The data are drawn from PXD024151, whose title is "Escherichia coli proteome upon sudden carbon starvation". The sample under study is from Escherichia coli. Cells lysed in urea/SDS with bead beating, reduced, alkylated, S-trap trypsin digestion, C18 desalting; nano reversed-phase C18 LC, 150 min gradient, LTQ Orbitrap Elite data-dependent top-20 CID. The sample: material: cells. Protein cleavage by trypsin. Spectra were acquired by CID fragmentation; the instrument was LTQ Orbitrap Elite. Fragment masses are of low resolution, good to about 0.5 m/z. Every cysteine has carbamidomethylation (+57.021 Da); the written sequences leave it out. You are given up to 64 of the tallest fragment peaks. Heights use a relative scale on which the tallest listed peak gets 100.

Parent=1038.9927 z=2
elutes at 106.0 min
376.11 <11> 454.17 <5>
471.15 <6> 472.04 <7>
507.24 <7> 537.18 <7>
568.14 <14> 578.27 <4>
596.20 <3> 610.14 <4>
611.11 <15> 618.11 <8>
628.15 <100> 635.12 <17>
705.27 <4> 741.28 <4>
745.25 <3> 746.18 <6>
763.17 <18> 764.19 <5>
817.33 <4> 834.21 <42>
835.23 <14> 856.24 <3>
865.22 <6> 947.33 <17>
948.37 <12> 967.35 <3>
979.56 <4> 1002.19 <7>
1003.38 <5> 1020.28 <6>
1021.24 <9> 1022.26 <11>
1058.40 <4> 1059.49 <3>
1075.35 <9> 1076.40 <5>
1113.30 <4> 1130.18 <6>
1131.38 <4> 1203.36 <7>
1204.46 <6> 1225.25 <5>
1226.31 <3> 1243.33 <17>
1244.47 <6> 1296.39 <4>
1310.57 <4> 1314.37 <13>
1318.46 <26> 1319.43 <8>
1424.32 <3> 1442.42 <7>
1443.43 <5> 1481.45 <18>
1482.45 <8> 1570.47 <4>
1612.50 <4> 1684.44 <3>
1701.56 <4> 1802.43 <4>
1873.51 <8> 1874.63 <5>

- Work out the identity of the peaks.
  376.11 -> y4; 635.12 -> y6 +QM; 763.17 -> y7 +Q; 834.21 -> y8 +A; 947.33 -> y9 +I; 1075.35 -> y10 +Q; 1203.36 -> y11 +Q; 1318.46 -> y12 +D; 1481.45 -> y13 +Y; 1612.50 -> y14 +M; 596.20 -> b5; 1002.19 -> b8 +YDQ; 1130.18 -> b9 +Q; 1243.33 -> b10 +I; 1314.37 -> b11 +A; 1442.42 -> b12 +Q; 1570.47 -> b13 +Q; 1701.56 -> b14 +M; 1873.51 -> b16 +TA; 618.11 -> y6-17; 745.25 -> y7-18; 746.18 -> y7-17; 1058.40 -> y10-17; 856.24 -> b7-18; 1113.30 -> b9-17; 1225.25 -> b10-18; 1296.39 -> b11-18; 1684.44 -> b14-17; 568.14 -> a5; 764.19 -> y7 13C; 835.23 -> y8 13C; 948.37 -> y9 13C; 1003.38 -> b8 13C; 1059.49 -> y10-17 13C; 1076.40 -> y10 13C; 1131.38 -> b9 13C; 1204.46 -> y11 13C; 1244.47 -> b10 13C; 1319.43 -> y12 13C; 1443.43 -> b12 13C; 1482.45 -> y13 13C; 1874.63 -> b16 13C

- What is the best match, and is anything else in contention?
  1. LYTSMYDQQIAQQMTAGK (99%)

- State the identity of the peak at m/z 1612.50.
  m/z 1612.50, ion y14, the last 14 residues (MYDQQIAQQMTAGK), charge 1+.